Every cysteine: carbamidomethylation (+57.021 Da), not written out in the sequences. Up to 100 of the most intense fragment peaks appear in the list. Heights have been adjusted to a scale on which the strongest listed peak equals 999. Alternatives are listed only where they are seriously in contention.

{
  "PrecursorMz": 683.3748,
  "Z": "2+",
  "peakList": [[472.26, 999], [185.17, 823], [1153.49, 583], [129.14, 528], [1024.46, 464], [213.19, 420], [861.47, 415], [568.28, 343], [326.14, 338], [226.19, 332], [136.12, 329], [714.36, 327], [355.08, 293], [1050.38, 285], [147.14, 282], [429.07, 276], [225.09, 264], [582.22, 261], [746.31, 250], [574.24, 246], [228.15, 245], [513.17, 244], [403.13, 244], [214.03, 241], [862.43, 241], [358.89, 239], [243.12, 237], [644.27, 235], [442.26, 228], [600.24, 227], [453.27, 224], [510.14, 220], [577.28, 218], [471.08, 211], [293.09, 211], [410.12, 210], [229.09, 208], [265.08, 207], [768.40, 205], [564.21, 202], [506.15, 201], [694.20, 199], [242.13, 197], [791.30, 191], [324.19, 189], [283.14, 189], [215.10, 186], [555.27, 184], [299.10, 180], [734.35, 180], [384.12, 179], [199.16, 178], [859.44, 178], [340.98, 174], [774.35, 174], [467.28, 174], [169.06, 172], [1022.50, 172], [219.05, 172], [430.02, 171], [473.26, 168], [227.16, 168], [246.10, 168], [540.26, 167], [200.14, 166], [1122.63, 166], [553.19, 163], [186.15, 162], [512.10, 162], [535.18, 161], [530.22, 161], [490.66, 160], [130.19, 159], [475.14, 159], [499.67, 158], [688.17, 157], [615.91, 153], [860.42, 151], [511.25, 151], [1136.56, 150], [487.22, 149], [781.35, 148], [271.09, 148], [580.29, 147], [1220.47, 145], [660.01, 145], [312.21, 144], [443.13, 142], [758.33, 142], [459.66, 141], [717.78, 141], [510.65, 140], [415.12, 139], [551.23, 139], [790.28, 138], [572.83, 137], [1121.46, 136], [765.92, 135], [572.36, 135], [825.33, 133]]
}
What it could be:
* VLEYFNKPEVK 0.99
Elemental formula: C65H100N14O18 | Calculated monoisotopic mass: 1364.7340 Da | Error: +0.8 ppm | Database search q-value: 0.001 | Species: Trichodesmium erythraeum | Neutral mass: 1364.735 Da
Peaks accounted for:
| m/z | ion |
|---|---|
| 129.14 | y1-H2O |
| 136.12 | imm(Y) |
| 147.14 | y1 |
| 185.17 | a2 |
| 213.19 | b2 |
| 228.15 | y2-H2O |
| 246.10 | y2 |
| 324.19 | b3-H2O |
| 472.26 | y4 |
| 473.26 | y4 M+1 |
| 487.22 | b4-H2O |
| 568.28 | y9-H2O²⁺ |
| 577.28 | y9²⁺ |
| 600.24 | y5 |
| 714.36 | y6 |
| 861.47 | y7 |
| 862.43 | y7 M+1 |
| 1024.46 | y8 |
| 1136.56 | y9-NH3 |
| 1153.49 | y9 |

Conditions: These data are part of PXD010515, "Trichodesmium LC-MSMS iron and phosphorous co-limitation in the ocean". The sample was sourced from Trichodesmium erythraeum IMS101. Experimental condition: strain: IMS101. The peptides result from digestion with trypsin. Instrument | Orbitrap Fusion. Low-resolution MS/MS; allow 0.5 m/z on fragment masses.